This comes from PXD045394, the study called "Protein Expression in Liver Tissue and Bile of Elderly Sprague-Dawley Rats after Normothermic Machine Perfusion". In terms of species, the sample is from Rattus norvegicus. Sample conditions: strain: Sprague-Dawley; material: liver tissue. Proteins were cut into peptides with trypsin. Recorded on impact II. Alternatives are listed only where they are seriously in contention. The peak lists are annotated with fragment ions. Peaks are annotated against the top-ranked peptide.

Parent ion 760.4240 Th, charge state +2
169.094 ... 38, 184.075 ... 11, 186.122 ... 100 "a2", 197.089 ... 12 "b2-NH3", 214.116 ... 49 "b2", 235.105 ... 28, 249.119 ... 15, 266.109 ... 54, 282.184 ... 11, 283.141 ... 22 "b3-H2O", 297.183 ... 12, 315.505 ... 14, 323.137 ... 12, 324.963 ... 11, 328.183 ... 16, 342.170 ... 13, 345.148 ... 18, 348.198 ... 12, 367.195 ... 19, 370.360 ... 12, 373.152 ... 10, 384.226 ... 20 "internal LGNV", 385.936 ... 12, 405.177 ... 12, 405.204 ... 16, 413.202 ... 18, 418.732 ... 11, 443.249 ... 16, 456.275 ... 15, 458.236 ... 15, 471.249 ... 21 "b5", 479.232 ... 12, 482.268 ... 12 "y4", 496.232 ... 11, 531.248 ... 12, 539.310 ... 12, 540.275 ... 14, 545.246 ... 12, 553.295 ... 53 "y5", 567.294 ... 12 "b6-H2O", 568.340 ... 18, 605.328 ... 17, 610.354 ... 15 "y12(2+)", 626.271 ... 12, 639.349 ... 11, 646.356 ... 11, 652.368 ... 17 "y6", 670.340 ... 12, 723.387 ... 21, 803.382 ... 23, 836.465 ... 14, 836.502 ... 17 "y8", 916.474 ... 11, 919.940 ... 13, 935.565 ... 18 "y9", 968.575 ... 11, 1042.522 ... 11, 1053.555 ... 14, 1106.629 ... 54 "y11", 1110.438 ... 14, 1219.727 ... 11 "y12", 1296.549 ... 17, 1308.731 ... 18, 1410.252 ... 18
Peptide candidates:
- NVSLGNVLAVAYATK [almost certain]
Modified residues: none | Bonds covered: 9 of 14 | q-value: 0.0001